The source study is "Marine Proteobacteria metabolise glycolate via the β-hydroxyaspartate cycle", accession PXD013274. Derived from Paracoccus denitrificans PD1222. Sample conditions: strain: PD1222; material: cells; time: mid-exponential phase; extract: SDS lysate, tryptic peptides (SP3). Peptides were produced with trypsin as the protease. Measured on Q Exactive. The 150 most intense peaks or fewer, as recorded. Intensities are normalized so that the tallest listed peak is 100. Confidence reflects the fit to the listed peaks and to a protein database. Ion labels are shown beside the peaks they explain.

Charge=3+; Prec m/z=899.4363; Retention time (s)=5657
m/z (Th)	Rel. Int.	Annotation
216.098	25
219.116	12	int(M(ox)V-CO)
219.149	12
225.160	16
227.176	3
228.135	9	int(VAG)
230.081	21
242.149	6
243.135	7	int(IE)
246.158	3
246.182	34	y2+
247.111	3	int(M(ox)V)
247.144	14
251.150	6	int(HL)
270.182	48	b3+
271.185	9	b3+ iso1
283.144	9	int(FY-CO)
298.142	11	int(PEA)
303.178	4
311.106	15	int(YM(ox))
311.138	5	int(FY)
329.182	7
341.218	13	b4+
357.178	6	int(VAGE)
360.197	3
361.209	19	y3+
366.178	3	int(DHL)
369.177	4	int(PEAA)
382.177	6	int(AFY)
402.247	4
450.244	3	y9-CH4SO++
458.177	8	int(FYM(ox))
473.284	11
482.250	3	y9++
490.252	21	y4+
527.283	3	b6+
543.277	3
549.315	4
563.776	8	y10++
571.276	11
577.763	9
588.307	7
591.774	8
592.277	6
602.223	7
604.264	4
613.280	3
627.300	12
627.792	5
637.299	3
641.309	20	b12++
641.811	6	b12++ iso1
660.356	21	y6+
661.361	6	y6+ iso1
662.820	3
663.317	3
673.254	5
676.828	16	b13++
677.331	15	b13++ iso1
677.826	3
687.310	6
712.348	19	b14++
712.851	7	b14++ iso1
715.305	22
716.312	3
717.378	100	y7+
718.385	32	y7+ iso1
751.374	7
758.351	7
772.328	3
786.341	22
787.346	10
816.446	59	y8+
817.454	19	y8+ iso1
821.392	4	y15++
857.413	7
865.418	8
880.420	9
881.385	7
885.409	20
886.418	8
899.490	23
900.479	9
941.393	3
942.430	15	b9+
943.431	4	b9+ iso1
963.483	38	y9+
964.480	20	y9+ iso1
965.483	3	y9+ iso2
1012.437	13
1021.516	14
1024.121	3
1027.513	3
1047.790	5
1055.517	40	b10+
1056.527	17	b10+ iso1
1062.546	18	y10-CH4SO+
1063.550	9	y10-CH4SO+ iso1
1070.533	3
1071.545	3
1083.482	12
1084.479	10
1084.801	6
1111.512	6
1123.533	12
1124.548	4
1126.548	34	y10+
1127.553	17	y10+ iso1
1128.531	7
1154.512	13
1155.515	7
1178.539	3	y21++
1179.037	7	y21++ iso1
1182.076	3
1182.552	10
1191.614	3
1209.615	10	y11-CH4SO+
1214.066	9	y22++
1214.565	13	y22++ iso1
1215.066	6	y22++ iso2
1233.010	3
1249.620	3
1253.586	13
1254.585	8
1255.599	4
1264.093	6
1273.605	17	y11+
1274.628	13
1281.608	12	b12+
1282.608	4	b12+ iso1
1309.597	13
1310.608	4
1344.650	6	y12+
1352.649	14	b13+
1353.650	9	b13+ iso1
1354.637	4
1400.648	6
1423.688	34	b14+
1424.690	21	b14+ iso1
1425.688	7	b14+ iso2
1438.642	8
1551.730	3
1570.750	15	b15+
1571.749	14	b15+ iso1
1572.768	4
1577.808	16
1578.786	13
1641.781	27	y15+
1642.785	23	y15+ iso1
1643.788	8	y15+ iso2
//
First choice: AVVAGEYDHLPEAAFYM(ox)VGGIEDVK
ID confidence: confident, 99%
Modified residues: oxidation on M17
Precursor error: +1.1 ppm
Intensity explained: 62%
Bonds covered: 16 of 24
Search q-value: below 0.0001
From protein: ATP synthase subunit beta (atpD, A1B8P0)
Residues: 439-463
Organism: Paracoccus denitrificans
Order not shown by the fragments: A1-V3, G5-E6, Y7-H9, P11-E12, G20-I21, V24-K25